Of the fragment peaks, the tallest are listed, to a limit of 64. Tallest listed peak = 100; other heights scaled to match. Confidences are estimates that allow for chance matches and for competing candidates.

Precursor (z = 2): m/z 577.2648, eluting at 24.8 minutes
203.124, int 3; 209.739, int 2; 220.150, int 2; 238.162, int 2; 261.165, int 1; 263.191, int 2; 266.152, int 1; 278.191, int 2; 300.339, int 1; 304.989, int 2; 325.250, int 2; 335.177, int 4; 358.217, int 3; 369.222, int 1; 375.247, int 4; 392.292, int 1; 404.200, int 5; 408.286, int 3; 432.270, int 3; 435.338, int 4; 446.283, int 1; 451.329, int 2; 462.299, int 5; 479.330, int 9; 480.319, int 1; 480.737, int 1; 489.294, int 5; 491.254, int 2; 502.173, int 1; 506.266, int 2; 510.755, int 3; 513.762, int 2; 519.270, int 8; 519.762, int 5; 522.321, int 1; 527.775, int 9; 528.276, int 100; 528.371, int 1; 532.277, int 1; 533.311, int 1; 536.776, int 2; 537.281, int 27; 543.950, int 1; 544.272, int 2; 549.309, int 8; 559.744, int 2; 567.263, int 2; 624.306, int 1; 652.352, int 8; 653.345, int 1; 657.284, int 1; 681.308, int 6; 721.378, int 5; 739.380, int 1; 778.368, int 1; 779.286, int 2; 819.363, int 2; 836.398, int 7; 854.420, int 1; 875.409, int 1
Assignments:
- precursor-98(2+), 528.276
- y6, 652.352
- y8-98, 836.398
- b7-98, 681.308
- b4-98, 404.200
- y7-98, 721.378
- y5, 489.294
- b3, 335.177
- y3, 375.247
- y4, 432.270
- b2-17, 203.124
- y3-17, 358.217
- b2, 220.150
- b5-98, 567.263
- b7, 779.286
- y2, 278.191
- y7, 819.363
- y2-17, 261.165
- b9-98, 875.409
- b4, 502.173
- b8-98, 778.368
Candidate peptides: {"GR(+6)DS(ph)YGGPPR(+6)": 0.99}
Modifications: a heavy SILAC label on R2, phosphorylation on S4 and a heavy SILAC label on R10
Formula: C32[13C]12H69N16O18P
Cleavages seen: 7 of 9
Neutral mass: 1152.515 Da
Residues the ladder does not order: G1-R2, P9-R10

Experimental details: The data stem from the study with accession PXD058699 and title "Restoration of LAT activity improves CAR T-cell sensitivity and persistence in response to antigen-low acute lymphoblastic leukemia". This sample is of Homo sapiens origin. Sample conditions: strain: Jurkat (CD22BBz CAR clone) co-incubated with NALM6; material: cells; time: 15 min co-incubation; extract: phosphopeptides (TiO2 and Fe-NTA enrichment); fraction: high pH fraction 11. The peptides result from digestion with trypsin. Acquired on Q Exactive HF-X with HCD.